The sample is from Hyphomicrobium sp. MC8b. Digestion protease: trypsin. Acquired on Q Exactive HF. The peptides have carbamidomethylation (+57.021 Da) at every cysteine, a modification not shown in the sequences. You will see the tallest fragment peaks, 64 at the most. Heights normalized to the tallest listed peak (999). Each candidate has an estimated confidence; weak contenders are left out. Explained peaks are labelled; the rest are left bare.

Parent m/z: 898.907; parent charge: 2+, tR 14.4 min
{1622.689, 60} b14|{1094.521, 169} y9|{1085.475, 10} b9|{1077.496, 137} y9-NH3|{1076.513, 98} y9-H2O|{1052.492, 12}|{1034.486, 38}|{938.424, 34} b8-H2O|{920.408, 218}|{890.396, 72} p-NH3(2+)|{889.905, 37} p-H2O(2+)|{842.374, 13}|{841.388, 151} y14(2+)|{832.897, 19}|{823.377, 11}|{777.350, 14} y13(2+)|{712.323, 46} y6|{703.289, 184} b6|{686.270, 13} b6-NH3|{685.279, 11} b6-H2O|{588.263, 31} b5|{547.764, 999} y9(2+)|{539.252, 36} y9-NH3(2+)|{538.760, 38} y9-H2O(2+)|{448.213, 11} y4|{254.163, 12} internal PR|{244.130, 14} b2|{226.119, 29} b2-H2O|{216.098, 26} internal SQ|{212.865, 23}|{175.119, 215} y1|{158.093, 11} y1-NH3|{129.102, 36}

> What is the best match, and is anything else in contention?
#1 DKSQEDPRETYASDR - near certain, 99%

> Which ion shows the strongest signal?
The annotation at m/z 547.764 is y9(2+), which stands for the last 9 residues (PRETYASDR), charge 2+.

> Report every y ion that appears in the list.
y1, y4, y6, y9, y13 and y14.